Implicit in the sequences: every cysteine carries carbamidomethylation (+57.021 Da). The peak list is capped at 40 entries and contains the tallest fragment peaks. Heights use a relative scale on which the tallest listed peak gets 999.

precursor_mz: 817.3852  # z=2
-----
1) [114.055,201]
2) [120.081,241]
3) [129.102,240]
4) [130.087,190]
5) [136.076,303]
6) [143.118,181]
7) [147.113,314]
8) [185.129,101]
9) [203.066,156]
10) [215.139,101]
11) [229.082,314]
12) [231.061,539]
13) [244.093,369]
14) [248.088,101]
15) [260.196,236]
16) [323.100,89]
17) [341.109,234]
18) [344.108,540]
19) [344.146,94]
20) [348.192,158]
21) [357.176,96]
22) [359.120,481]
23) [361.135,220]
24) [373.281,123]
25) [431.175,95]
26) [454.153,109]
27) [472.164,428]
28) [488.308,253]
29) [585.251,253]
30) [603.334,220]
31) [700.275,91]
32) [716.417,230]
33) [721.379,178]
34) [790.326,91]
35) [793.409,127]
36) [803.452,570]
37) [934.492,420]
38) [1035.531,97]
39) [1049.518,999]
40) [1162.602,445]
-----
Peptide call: [Acetyl]-ADDQLDMSLDDIIK (prob. 99%)
Elemental formula: C68H112N16O28S
Precursor mass error: +0.4 ppm
Bond coverage: 13 of 13
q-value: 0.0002
Order not shown by the fragments: none
Marked peaks: b1 114.06 | y1-H2O 129.10 | y1-NH3 130.09 | y1 147.11 | internal-DD-CO 203.07 | b2 229.08 | internal-DD 231.06 | internal-DQ 244.09 | y2 260.20 | b3 344.11 | internal-LDD 344.15 | internal-DQL 357.18 | internal-DDQ 359.12 | y3 373.28 | internal-SLDD 431.18 | b4-H2O 454.15 | b4 472.16 | y4 488.31 | b5 585.25 | y5 603.33 | b6 700.28 | y6 716.42 | y7 803.45 | y8 934.49 | y9 1049.52 | y10 1162.60

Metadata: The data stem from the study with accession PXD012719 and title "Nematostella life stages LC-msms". The analysed material came from Nematostella vectensis. Proteins were subjected to digestion with trypsin. MS/MS acquired on Q Exactive. Note that fragments of known charge are reported as if singly charged.